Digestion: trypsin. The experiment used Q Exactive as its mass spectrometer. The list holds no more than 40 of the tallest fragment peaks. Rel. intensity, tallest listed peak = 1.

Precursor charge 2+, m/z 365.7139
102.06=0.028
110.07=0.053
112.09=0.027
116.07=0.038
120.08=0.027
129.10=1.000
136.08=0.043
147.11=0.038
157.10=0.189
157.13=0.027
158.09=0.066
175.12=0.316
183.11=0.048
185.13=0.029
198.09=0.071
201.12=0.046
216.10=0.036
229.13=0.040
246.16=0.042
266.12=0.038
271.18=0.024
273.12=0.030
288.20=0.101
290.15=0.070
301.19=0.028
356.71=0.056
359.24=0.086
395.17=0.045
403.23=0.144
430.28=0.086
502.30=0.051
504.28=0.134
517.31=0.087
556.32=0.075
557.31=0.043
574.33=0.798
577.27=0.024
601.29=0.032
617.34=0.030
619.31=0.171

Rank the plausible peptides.
GVGSALAR
Assignment confidence: 99%

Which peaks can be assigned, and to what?
immonium R-NH3 (112.09); a2 (129.10); b2 (157.10); internal AL-CO (157.13); y1-NH3 (158.09); y1 (175.12); internal AL (185.13); internal GSA-H2O (198.09); internal GSA (216.10); y2-NH3 (229.13); y2 (246.16); precursor-H2O²⁺ (356.71); y3 (359.24); y4 (430.28); y5 (517.31); y6-NH3 (557.31); y6 (574.33)